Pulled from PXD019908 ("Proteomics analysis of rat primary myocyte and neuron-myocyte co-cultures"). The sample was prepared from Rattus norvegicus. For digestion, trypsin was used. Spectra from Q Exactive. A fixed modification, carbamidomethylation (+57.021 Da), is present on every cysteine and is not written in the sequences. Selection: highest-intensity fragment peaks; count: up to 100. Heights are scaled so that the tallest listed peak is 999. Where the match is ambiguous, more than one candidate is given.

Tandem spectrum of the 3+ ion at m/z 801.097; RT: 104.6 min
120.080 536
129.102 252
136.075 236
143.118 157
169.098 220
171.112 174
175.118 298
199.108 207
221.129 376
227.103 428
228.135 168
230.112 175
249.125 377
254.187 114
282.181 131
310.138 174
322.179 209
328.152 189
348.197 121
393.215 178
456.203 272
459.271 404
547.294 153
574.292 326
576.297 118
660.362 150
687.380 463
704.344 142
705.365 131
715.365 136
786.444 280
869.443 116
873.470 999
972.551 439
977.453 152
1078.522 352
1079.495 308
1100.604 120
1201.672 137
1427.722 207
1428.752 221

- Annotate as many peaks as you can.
  y_1 (175.118); y_4 (459.271); y_5 (574.292); y_6 (687.380); y_7 (786.444); y_8 (873.470); y_9 (972.551); y_10 (1100.604); y_11 (1201.672); y_13 (1427.722); b_2 (249.125); b_3 (348.197); b_5 (547.294); b_6 (660.362); y_13-H2O 2+ (705.365); a_2 (221.129); internal GL-CO (143.118); internal GL (171.112); internal PE-CO (199.108); internal PE (227.103); internal VQ (228.135); internal TQ (230.112); internal PET-H2O (310.138); internal PET (328.152); imm F (120.080)

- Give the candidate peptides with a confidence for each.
  - TFVQALQSVPETQVSVLDNGLR	firm